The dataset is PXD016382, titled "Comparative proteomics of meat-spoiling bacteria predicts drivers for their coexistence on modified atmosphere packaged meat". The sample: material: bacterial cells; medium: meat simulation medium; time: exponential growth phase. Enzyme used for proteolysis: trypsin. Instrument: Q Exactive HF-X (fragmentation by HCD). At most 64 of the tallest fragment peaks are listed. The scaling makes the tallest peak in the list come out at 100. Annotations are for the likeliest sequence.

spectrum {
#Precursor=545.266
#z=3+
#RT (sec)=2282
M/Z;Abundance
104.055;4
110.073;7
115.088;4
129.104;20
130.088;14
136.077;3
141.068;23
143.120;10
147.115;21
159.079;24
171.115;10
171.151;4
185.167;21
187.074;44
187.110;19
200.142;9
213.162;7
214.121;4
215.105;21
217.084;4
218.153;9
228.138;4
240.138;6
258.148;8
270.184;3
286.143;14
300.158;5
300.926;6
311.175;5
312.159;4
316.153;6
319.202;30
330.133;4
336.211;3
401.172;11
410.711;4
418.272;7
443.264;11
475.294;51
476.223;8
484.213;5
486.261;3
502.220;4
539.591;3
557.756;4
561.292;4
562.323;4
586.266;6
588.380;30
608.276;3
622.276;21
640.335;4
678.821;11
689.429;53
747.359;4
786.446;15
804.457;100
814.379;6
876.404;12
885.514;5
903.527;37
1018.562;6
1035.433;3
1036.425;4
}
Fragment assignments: 147.115 is y1, 410.711 is y6^2+, 586.266 is b5, 814.379 is b7, 476.223 is b8^2+, 557.756 is b9^2+, 622.276 is b10^2+, 678.821 is b11^2+, 129.104 is y1-H2O, 130.088 is y1-NH3, 539.591 is precursor-NH3^3+, 104.055 is imm M, 110.073 is imm H, 136.077 is imm Y
Sequence: REDGQLDHYELMK
Est. probability: 90%
Monoisotopic mass: 1632.7566 Da
Backbone bonds with an ion: 7 of 12
Order not shown by the fragments: R1-Q5, L6-D7
Probable second peptide in the scan: ADVDTLGVTAK, 2+, precursor 545.30. Ions: 187.074 is b2, 218.153 is y2, 286.143 is b3, 319.202 is y3, 401.172 is b4, 418.272 is y4, 475.294 is y5, 502.220 is b5, 588.380 is y6, 689.429 is y7, 804.457 is y8, 903.527 is y9